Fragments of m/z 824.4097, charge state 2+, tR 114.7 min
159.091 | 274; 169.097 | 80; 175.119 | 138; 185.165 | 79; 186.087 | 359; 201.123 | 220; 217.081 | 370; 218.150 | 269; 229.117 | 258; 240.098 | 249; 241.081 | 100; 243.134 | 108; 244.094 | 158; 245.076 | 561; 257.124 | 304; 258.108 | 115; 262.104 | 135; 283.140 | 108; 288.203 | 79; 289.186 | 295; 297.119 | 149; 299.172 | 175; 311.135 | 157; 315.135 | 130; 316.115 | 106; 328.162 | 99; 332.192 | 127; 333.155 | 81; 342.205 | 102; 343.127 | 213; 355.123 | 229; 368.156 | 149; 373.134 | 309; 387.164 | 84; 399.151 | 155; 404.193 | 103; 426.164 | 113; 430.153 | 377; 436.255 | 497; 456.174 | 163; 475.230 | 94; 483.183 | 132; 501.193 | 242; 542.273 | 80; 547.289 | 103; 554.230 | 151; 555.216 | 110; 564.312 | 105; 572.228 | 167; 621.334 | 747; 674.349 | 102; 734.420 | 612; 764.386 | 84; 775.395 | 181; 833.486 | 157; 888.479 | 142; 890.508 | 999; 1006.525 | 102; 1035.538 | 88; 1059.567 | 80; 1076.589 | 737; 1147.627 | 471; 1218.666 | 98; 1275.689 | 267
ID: DEQGAAWGVIGQFAAK
P(correct): 99%
PTMs: none | Theoretical neutral mass: 1646.8053 Da | Error: -0.3 ppm | Intensity explained: 71% | Backbone bonds with an ion: 13 of 15 | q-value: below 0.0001 | Source protein: Soluble lytic murein transglycosylase (Rmet_0176, Q1LS14) | Protein positions: 273-288
Matched peaks: 159.091 -> W immonium | 186.087 -> int QG | 201.123 -> y2-NH3 | 217.081 -> a2 | 218.150 -> y2 | 240.098 -> int EQ-H2O | 245.076 -> b2 | 257.124 -> int QGA | 258.108 -> int EQ | 289.186 -> y3 | 299.172 -> int IGQ | 328.162 -> int QGAA | 333.155 -> int GQF | 355.123 -> b3-H2O | 373.134 -> b3 | 404.193 -> int GQFA | 430.153 -> b4 | 436.255 -> y4 | 483.183 -> b5-H2O | 501.193 -> b5 | 547.289 -> y5-NH3 | 564.312 -> y5 | 572.228 -> b6 | 621.334 -> y6 | 734.420 -> y7 | 833.486 -> y8 | 890.508 -> y9 | 1059.567 -> y10-NH3 | 1076.589 -> y10 | 1147.627 -> y11 | 1218.666 -> y12 | 1275.689 -> y13

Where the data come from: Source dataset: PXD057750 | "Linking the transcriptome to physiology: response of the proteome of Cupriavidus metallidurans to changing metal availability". Organism(s): Cupriavidus metallidurans CH34. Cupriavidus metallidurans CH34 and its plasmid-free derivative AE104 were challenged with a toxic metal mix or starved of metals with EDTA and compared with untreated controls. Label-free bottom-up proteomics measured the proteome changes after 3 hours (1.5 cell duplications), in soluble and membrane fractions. Sample conditions: medium: Tris-buffered mineral salt medium with sodium gluconate. Proteins were cut into peptides with trypsin. These are HCD spectra acquired on Orbitrap Exploris 480.